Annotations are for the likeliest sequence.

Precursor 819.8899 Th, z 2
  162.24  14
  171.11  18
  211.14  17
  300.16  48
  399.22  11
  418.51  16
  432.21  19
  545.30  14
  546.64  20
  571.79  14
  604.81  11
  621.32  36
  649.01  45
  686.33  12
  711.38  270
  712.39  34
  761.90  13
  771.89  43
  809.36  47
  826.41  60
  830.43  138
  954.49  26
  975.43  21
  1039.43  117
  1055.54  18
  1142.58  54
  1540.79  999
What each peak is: 171.11: b2, 300.16: b3, 399.22: b4, 432.21: y3, 545.30: y4, 571.79: y10-H3PO4++, 621.32: y11-H3PO4++, 711.38: y6-H3PO4, 809.36: y6, 826.41: y7-H3PO4, 830.43: b8, 954.49: y8-H3PO4, 1055.54: y9-H3PO4, 1142.58: y10-H3PO4
Best candidate: GLEVSTKDPS[+79.9663]LQER
Reliability: 0.99
Modified residues: phosphorylation on S10
Molecular formula: C65H112N19O28P
Intensity explained: 36%
Bonds covered: 6 of 13
Observed mass: 1637.765 Da

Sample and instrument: Sample: Carassius carassius. The study asks how protein phosphorylation in the brain and liver of the anoxia-tolerant crucian carp changes during anoxia and reoxygenation. Fish were kept 5 days in normoxia, 5 days in anoxia, or 5 days in anoxia followed by 1 day of reoxygenation, and phosphopeptides were quantified label-free. This deposit holds only brain runs. Conditions of this sample: material: brain; extract: phosphopeptides (TiO2 enrichment). Proteolysis: trypsin. MS instrument: Q Exactive.